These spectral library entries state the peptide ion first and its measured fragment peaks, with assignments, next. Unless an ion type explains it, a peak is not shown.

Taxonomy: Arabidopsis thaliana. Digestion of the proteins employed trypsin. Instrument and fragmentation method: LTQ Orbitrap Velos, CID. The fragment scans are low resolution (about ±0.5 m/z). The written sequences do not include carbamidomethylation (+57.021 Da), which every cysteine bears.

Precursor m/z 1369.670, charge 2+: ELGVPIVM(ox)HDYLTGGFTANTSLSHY
606.30  9 <y5>
821.52  9 <y7>
892.47  13 <y8>
993.69  16 <y9>
1065.85  18 <y19++>
1170.90  100 <y21++>
1197.61  14 <y11>
1249.08  18 <y23++>
1252.66  9 <b11-H2O>
1254.68  29 <y12>
1255.68  20 <y12 iso1>
1468.81  19 <y14>
1631.86  25 <y15>
1632.94  25 <y15 iso1>
1746.91  22 <y16>
1747.85  15 <y16 iso1>
1883.98  21 <y17>
1885.07  27 <y17 iso1>
ID confidence: 99%